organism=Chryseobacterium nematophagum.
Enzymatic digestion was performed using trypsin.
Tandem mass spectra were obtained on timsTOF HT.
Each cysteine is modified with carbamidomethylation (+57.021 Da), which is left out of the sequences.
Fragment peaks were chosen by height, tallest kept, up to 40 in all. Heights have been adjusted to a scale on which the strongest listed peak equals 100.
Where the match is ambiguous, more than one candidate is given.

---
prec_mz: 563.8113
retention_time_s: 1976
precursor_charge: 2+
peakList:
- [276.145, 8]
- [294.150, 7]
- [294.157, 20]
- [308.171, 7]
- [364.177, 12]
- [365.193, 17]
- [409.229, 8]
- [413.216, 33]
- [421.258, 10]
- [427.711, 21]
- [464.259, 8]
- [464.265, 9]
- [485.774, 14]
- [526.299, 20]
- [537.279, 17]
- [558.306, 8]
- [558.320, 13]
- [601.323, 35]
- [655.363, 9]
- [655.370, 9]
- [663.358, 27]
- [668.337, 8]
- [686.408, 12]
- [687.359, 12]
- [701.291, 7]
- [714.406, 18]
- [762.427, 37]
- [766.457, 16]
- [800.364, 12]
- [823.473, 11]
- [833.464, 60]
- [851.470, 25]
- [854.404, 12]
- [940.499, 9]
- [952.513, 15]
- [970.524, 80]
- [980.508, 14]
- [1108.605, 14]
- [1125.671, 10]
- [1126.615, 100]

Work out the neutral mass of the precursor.
A neutral mass of 1125.608 Da follows from (m/z − 1.00728) × 2.

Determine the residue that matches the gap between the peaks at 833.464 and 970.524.
A gap of 137.060 fits histidine (H), residue mass 137.059.

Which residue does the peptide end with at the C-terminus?
Lysine (K)

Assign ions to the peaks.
[(1126.615, "precursor"), (970.524, "y8"), (833.464, "y7"), (762.427, "y6"), (601.323, "b6"), (413.216, "y3"), (663.358, "y5"), (851.470, "b8"), (526.299, "y4"), (294.157, "b3"), (714.406, "b7"), (365.193, "b4"), (952.513, "y8-H2O"), (980.508, "b9"), (686.408, "a7"), (823.473, "a8"), (421.258, "int AVHI"), (464.259, "b5"), (276.145, "b3-H2O"), (308.171, "int VHA")]

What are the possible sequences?
GVHAVHIHEK
Confidence in the match: very high

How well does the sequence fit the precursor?
Calculated m/z 563.8094 implies an error of +3.3 ppm.